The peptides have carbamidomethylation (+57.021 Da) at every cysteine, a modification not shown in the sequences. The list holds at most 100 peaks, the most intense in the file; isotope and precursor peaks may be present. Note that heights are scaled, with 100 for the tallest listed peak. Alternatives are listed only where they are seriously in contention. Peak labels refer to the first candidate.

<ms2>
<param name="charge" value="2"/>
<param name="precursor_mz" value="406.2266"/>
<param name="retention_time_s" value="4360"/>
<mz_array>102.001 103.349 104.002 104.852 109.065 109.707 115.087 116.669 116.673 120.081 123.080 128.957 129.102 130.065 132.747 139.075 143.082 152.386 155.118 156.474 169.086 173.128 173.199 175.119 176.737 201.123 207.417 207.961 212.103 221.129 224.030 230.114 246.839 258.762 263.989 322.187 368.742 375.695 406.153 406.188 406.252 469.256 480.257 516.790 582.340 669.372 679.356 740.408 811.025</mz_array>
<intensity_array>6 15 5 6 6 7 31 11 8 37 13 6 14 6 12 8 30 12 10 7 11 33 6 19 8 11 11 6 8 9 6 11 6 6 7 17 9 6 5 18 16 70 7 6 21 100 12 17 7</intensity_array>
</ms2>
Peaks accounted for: y1 at 175.119, y2 at 322.187, y3 at 469.256, y4 at 582.340, y5 at 669.372, y6 at 740.408, b2 at 143.082, b3 at 230.114, b3-H2O at 212.103, a2 at 115.087, internal SL-CO at 173.128, internal SL at 201.123, immonium F at 120.081
Suggested sequence: AASLFFR (0.99)
Modifications: none; Elemental formula: C39H58N10O9; Monoisotopic mass: 810.4388 Da; Mass error: -0.2 ppm; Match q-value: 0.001; Source protein: Contactin-associated protein-like 5 (CNTNAP5, A0A2B4SS00); Protein positions: 3352-3358; Protein's organism: Stylophora pistillata; Measured neutral mass: 810.439 Da; Residues whose order the peaks leave open: none

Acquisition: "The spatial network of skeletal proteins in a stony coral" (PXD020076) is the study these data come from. Organism(s): Stylophora pistillata. Conditions of this sample: material: skeleton (cleaned skeletal powder); treatment: BS3 cross-linking; extract: EDTA-soluble skeletal organic matrix. The peptides come from proteins digested with trypsin. Instrument for these spectra: Q Exactive HF.